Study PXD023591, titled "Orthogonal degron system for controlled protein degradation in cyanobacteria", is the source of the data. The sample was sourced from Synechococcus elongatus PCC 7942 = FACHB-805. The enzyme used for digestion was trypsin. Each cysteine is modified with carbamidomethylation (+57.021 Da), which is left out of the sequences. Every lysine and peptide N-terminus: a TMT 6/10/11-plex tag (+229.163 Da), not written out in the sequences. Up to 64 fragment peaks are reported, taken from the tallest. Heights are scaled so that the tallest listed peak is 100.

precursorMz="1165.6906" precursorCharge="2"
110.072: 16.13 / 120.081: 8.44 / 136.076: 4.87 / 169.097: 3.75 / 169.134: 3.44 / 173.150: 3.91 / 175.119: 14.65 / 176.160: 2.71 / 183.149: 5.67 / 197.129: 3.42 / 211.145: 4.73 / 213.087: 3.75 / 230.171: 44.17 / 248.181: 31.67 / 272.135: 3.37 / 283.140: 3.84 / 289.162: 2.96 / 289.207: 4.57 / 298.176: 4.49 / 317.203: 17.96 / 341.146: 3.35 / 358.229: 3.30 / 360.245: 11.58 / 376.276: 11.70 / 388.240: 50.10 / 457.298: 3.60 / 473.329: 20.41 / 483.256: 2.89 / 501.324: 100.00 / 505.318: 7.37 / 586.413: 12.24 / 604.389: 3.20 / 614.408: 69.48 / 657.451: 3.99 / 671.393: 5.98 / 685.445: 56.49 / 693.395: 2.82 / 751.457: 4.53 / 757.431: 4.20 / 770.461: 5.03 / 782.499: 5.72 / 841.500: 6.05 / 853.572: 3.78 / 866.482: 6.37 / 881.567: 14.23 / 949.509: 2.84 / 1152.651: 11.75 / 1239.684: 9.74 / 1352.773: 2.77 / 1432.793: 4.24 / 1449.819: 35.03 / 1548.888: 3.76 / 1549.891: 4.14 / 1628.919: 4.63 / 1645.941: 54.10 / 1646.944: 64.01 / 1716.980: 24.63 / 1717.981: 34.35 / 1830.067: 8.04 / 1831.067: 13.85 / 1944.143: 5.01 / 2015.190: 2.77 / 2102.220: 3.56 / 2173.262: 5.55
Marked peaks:
int. AP: 169.10
int. PV-CO: 169.13
y1: 175.12
int. PI-CO: 183.15
int. PV: 197.13
int. PI: 211.15
intact tag: 230.17
y2-NH3: 272.14
int. PNA: 283.14
y2: 289.16
a1: 289.21
int. PIS: 298.18
b1: 317.20
a2: 360.25
b2: 388.24
a3: 473.33
b3: 501.32
a4: 586.41
b4: 614.41
a5: 657.45
b5: 685.45
y6: 757.43
b6: 782.50
a7: 853.57
b7: 881.57
y10: 1152.65
y11: 1239.68
y12: 1352.77
y13-NH3: 1432.79
y13: 1449.82
y14: 1548.89
y14 13C: 1549.89
y15-NH3: 1628.92
y15: 1645.94
y15 13C: 1646.94
y16: 1716.98
y16 13C: 1717.98
b16: 1830.07
b16 13C: 1831.07
Rank 1: SALIAPVPISPNAIQQIVNR (prob. 99%)
Calculated monoisotopic mass: 2329.3685 Da; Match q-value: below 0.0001; Protein: DUF1400 domain-containing protein (Synpcc7942_0391, Q31R96); Protein positions: 80-99; Order not fixed by the main ion series: P11-I14, I17-V18